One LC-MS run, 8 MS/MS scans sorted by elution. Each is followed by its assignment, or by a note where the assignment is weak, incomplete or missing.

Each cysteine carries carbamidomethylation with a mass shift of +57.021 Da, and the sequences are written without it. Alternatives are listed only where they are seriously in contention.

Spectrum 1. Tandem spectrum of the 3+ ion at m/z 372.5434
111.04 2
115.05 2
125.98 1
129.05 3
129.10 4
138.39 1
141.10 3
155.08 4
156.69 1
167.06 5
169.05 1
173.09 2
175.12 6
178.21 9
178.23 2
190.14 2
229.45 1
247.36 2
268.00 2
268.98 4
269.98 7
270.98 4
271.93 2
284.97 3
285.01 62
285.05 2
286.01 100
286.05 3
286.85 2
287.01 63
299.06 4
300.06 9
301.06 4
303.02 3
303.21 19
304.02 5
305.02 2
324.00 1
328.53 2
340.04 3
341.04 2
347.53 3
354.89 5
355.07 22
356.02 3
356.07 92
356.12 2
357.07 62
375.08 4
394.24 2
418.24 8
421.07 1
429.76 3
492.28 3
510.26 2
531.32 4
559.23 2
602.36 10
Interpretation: EAAK(gg)ALDKR
ID confidence: 90%
Mass error: -1.0 ppm; Bond coverage: 5 of 8; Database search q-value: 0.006; Observed mass: 1114.608 Da; Residues whose order the peaks leave open: E1-K4
Interpreted peaks:
111.04 2 unassigned
115.05 2 unassigned
125.98 1 unassigned
129.05 3 unassigned
129.10 4 unassigned
138.39 1 unassigned
141.10 3 unassigned
155.08 4 unassigned
156.69 1 unassigned
167.06 5 unassigned
169.05 1 unassigned
173.09 2 a2
175.12 6 y1
178.21 9 unassigned
178.23 2 unassigned
190.14 2 unassigned
229.45 1 unassigned
247.36 2 unassigned
268.00 2 unassigned
268.98 4 unassigned
269.98 7 unassigned
270.98 4 unassigned
271.93 2 unassigned
284.97 3 unassigned
285.01 62 unassigned
285.05 2 unassigned
286.01 100 unassigned
286.05 3 unassigned
286.85 2 unassigned
287.01 63 unassigned
299.06 4 unassigned
300.06 9 unassigned
301.06 4 unassigned
303.02 3 unassigned
303.21 19 y2
304.02 5 unassigned
305.02 2 unassigned
324.00 1 unassigned
328.53 2 unassigned
340.04 3 unassigned
341.04 2 unassigned
347.53 3 unassigned
354.89 5 unassigned
355.07 22 unassigned
356.02 3 unassigned
356.07 92 unassigned
356.12 2 unassigned
357.07 62 unassigned
375.08 4 unassigned
394.24 2 unassigned
418.24 8 y3
421.07 1 unassigned
429.76 3 unassigned
492.28 3 unassigned
510.26 2 unassigned
531.32 4 y4
559.23 2 unassigned
602.36 10 y5

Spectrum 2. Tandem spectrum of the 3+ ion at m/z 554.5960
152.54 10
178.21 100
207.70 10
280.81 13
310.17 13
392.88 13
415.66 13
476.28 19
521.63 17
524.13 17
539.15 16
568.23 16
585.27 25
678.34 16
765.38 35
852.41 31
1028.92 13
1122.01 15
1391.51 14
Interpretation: HDISDK(gg)SSSDTSIR
ID confidence: 90%
Mass error: +0.6 ppm; Bond coverage: 5 of 13; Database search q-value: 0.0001; Observed mass: 1660.766 Da; Residues whose order the peaks leave open: H1-D5, S9-D10, T11-R14
Interpreted peaks:
152.54 10 unassigned
178.21 100 unassigned
207.70 10 unassigned
280.81 13 unassigned
310.17 13 unassigned
392.88 13 unassigned
415.66 13 unassigned
476.28 19 y4
521.63 17 unassigned
524.13 17 unassigned
539.15 16 unassigned
568.23 16 b5
585.27 25 unassigned
678.34 16 y6
765.38 35 y7
852.41 31 y8
1028.92 13 unassigned
1122.01 15 unassigned
1391.51 14 unassigned

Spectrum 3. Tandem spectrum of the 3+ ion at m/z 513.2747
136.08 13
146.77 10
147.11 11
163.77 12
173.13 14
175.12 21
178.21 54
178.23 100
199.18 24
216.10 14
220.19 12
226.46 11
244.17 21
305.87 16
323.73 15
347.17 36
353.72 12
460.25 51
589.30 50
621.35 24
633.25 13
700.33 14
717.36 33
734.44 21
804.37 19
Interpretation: K(gg)HLQISQEIGDR
ID confidence: 99%
Mass error: +0.9 ppm; Bond coverage: 7 of 11; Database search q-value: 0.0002; Observed mass: 1536.802 Da; Residues whose order the peaks leave open: K1-Q4, G10-D11
Interpreted peaks:
136.08 13 unassigned
146.77 10 unassigned
147.11 11 unassigned
163.77 12 unassigned
173.13 14 unassigned
175.12 21 y1
178.21 54 unassigned
178.23 100 unassigned
199.18 24 unassigned
216.10 14 int. SQ
220.19 12 unassigned
226.46 11 unassigned
244.17 21 unassigned
305.87 16 unassigned
323.73 15 unassigned
347.17 36 y3
353.72 12 unassigned
460.25 51 y4
589.30 50 y5
621.35 24 b4
633.25 13 unassigned
700.33 14 y6-NH3
717.36 33 y6
734.44 21 b5
804.37 19 unassigned

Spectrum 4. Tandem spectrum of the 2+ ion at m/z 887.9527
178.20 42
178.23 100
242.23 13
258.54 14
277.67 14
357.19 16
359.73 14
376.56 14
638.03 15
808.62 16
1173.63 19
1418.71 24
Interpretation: NK(gg)SSASVVFTTYTQK
ID confidence: 60%
Close rivals: something unlisted (prob. 40%)
Observed mass: 1773.891 Da
Interpreted peaks:
178.20 42 unassigned
178.23 100 unassigned
242.23 13 unassigned
258.54 14 unassigned
277.67 14 unassigned
357.19 16 b2
359.73 14 unassigned
376.56 14 unassigned
638.03 15 unassigned
808.62 16 unassigned
1173.63 19 y10
1418.71 24 y13

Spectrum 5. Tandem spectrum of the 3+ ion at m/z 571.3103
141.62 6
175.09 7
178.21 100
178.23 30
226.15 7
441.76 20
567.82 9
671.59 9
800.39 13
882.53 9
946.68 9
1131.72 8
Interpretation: K(gg)PFTPVKYFSIDR
ID confidence: 45%
Close rivals: KPFTPVK(gg)YFSIDR (prob. 15%); something unlisted (prob. 40%)
The site of the modification is ambiguous.
Observed mass: 1710.909 Da
Interpreted peaks (first sequence):
141.62 6 unassigned
175.09 7 unassigned
178.21 100 unassigned
178.23 30 unassigned
226.15 7 unassigned
441.76 20 unassigned
567.82 9 unassigned
671.59 9 unassigned
800.39 13 y6
882.53 9 unassigned
946.68 9 unassigned
1131.72 8 unassigned

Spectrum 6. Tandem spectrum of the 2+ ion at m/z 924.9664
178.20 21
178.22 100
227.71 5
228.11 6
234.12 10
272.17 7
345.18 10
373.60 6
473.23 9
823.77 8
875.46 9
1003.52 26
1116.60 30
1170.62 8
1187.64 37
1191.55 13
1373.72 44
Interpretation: TTAAMWALQTVEK(gg)ER
ID confidence: 90%
Mass error: -0.9 ppm; Bond coverage: 6 of 14; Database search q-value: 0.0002; Observed mass: 1847.918 Da; Residues whose order the peaks leave open: T1-A4, T10-R15
Interpreted peaks:
178.20 21 unassigned
178.22 100 unassigned
227.71 5 unassigned
228.11 6 unassigned
234.12 10 unassigned
272.17 7 unassigned
345.18 10 b4
373.60 6 unassigned
473.23 9 unassigned
823.77 8 unassigned
875.46 9 y6
1003.52 26 y7
1116.60 30 y8
1170.62 8 y9-NH3
1187.64 37 y9
1191.55 13 unassigned
1373.72 44 y10

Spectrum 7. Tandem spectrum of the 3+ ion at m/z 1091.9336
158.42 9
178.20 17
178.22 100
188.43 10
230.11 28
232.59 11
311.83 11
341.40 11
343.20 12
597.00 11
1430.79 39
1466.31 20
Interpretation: TQIAPGSQTVLGIGPGPADLIDKVTGHLK(gg)LY
ID confidence: 30%
Close rivals: TQIAPGSQTVLGIGPGPADLIDK(gg)VTGHLKLY (prob. 25%); something unlisted (prob. 45%)
The site of the modification is ambiguous.
Observed mass: 3272.779 Da
Interpreted peaks (first sequence):
158.42 9 unassigned
178.20 17 unassigned
178.22 100 unassigned
188.43 10 unassigned
230.11 28 b2
232.59 11 unassigned
311.83 11 unassigned
341.40 11 unassigned
343.20 12 b3
597.00 11 unassigned
1430.79 39 y27^2
1466.31 20 y28^2

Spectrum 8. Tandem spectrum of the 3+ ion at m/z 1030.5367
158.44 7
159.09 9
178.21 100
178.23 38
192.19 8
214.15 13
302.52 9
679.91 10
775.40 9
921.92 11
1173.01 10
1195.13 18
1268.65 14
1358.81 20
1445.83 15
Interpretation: QIWQDNQALFGDEVSPLLK(gg)QYILEK
ID confidence: 40%
Close rivals: QIWQDNQALFGDEVSPLLKQYILEK(gg) (prob. 20%); something unlisted (prob. 40%)
The site of the modification is ambiguous.
Observed mass: 3088.588 Da
Interpreted peaks (first sequence):
158.44 7 unassigned
159.09 9 imm(W)
178.21 100 unassigned
178.23 38 unassigned
192.19 8 unassigned
214.15 13 a2
302.52 9 unassigned
679.91 10 y10^2
775.40 9 unassigned
921.92 11 unassigned
1173.01 10 unassigned
1195.13 18 unassigned
1268.65 14 unassigned
1358.81 20 y10
1445.83 15 y11

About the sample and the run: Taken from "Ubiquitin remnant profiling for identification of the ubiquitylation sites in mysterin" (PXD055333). The sample material stems from Homo sapiens. Sample conditions: strain: HEK293T; material: cells; extract: K-ε-GG ubiquitin remnant peptide enrichment. The proteins underwent trypsin digestion. These are HCD spectra acquired on Orbitrap Fusion Lumos.